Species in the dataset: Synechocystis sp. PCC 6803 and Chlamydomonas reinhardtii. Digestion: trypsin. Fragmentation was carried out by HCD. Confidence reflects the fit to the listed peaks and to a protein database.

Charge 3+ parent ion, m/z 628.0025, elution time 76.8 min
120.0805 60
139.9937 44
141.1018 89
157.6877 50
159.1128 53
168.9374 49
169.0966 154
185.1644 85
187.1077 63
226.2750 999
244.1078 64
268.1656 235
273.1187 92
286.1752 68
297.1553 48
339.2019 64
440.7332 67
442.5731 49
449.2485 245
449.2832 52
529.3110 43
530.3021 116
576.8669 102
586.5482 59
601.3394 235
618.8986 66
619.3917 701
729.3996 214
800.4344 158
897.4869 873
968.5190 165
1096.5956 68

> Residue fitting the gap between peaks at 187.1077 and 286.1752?
Spacing 99.0675 -> valine (V), residue mass 99.0684.

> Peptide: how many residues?
18 residues.

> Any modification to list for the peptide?
None to report.

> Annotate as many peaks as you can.
159.11: a2, 169.10: b2-18, 187.11: b2, 244.11: int. GW, 268.17: b3-18, 273.12: int. GSQ, 286.18: b3, 297.16: int. QAP, 440.73: y8-17^2, 449.25: y8^2, 530.30: y4, 601.34: y5, 729.40: y6, 800.43: y7, 897.49: y8, 968.52: y9, 1096.60: y10

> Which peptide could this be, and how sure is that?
{"VSVIGWGSQAPAQAQNLR": 0.99}

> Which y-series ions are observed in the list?
y4, y5, y6, y7, y8, y9 and y10.